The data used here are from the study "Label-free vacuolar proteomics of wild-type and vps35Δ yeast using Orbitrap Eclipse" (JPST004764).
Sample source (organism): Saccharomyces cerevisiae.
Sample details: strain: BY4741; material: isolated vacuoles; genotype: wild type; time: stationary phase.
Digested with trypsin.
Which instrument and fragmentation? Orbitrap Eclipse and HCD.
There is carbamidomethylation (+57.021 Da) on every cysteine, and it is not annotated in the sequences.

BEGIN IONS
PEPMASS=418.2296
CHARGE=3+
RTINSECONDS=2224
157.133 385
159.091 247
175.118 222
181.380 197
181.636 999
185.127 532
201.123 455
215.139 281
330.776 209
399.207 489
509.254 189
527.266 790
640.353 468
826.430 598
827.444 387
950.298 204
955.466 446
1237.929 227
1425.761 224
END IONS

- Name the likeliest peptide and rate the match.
  IALEWIQSHR
How sure: 99%

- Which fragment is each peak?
  157.133 [a_2+]; 159.091 [Imm-W]; 175.118 [y_1+]; 185.127 [b_2+]; 399.207 [y_3+]; 509.254 [y_4-H2O+]; 527.266 [y_4+]; 640.353 [y_5+]; 826.430 [y_6+]; 955.466 [y_7+]

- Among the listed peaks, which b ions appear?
  b2.